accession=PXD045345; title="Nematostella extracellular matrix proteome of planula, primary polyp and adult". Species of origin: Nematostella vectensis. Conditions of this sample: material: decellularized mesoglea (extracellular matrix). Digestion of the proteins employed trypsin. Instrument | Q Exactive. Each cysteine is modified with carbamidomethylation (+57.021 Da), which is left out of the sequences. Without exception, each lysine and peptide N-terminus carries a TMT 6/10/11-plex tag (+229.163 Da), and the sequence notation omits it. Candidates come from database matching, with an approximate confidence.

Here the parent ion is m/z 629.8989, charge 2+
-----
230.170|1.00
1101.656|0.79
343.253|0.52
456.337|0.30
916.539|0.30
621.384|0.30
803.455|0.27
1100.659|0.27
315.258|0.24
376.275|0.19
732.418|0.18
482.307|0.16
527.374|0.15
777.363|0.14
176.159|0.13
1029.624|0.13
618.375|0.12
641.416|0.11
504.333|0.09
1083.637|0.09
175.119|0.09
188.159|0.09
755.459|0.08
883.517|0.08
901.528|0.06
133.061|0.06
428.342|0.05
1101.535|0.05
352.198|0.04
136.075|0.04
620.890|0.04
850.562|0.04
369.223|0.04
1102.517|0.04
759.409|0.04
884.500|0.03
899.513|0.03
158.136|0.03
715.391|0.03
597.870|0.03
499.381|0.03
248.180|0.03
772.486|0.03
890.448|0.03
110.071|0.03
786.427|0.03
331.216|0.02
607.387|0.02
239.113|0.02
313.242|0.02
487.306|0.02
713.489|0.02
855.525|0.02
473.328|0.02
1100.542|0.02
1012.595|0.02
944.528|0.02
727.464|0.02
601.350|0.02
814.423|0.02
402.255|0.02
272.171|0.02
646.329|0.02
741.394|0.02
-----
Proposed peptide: LLANNQK (near certain)
PTMs: only the fixed ones | Calculated monoisotopic mass: 1257.7811 Da | Precursor mass error: +1.7 ppm | Explained intensity: 60% | Backbone bonds with an ion: 6 of 6 | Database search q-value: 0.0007 | From protein: Isoleucine--tRNA ligase, cytoplasmic (NEMVEDRAFT_v1g168885, A7SCA3) | Position in protein: 414-420 | Species: Nematostella vectensis | Measured neutral mass: 1257.783 Da | Order taken from the database: none
Assignments: {"230.170": "cleaved tag", "315.258": "a1", "343.253": "b1", "376.275": "y1", "428.342": "a2", "456.337": "b2", "487.306": "y2-NH3", "499.381": "a3", "504.333": "y2", "527.374": "b3", "601.350": "y3-NH3", "618.375": "y3", "620.890": "prec-H2O(2+)", "621.384": "prec-NH3(2+)", "641.416": "b4", "715.391": "y4-NH3", "727.464": "a5", "732.418": "y4", "755.459": "b5", "786.427": "y5-NH3", "803.455": "y5", "855.525": "a6", "883.517": "b6", "899.513": "y6-NH3", "916.539": "y6"}